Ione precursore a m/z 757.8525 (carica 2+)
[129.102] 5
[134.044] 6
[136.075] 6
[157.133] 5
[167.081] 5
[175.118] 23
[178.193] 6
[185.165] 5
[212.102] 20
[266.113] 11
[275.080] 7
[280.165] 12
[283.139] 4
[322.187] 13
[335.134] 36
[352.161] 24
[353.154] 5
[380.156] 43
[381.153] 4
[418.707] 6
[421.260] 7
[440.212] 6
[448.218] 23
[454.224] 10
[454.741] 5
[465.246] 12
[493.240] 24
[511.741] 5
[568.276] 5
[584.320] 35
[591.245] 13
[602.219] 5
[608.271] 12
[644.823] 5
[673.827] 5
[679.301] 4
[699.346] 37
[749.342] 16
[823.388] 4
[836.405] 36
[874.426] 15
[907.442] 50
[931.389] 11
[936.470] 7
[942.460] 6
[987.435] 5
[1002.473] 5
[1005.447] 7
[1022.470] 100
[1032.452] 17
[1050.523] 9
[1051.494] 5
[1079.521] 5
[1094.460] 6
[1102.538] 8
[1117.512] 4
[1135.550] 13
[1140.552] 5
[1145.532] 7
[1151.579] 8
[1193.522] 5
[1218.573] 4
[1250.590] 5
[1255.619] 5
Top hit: (-17.03)-QGPNIDAHDYVFR (prob. 99%)
Modifications: cyclisation to pyroglutamate on the N-terminus
Chemical formula: C68H95N19O21
Calculated mass: 1513.6950 Da
Mass error: -3.0 ppm
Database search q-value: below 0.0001
Organism: Homo sapiens
Order taken from the database: Q1-G2
What each peak is:
[129.102] 5 ?
[134.044] 6 ?
[136.075] 6 immonium Y
[157.133] 5 ?
[167.081] 5 ?
[175.118] 23 y1
[178.193] 6 ?
[185.165] 5 ?
[212.102] 20 PN internal
[266.113] 11 b3
[275.080] 7 ?
[280.165] 12 ?
[283.139] 4 ?
[322.187] 13 y2
[335.134] 36 ?
[352.161] 24 a4
[353.154] 5 ?
[380.156] 43 b4
[381.153] 4 ?
[418.707] 6 y6^2
[421.260] 7 y3
[440.212] 6 PNID internal
[448.218] 23 ?
[454.224] 10 y7^2
[454.741] 5 ?
[465.246] 12 a5
[493.240] 24 b5
[511.741] 5 y8^2
[568.276] 5 y9^2
[584.320] 35 y4
[591.245] 13 b6-NH3
[602.219] 5 ?
[608.271] 12 b6
[644.823] 5 ?
[673.827] 5 y11^2
[679.301] 4 b7
[699.346] 37 y5
[749.342] 16 precursor-NH3^2
[823.388] 4 ?
[836.405] 36 y6
[874.426] 15 ?
[907.442] 50 y7
[931.389] 11 b9
[936.470] 7 ?
[942.460] 6 ?
[987.435] 5 ?
[1002.473] 5 ?
[1005.447] 7 y8-NH3
[1022.470] 100 y8
[1032.452] 17 ?
[1050.523] 9 ?
[1051.494] 5 ?
[1079.521] 5 ?
[1094.460] 6 b10
[1102.538] 8 ?
[1117.512] 4 ?
[1135.550] 13 y9
[1140.552] 5 ?
[1145.532] 7 ?
[1151.579] 8 ?
[1193.522] 5 b11
[1218.573] 4 ?
[1250.590] 5 ?
[1255.619] 5 ?

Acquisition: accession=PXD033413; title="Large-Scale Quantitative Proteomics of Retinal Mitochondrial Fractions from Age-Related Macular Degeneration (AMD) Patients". Source species: Homo sapiens. Recorded for this sample: material: retinal pigment epithelium, organelle-enriched fraction; clinical group: no AMD (Minnesota Grading System stage 1). Proteins were subjected to digestion with trypsin. For these measurements the instrument was Orbitrap Fusion Lumos.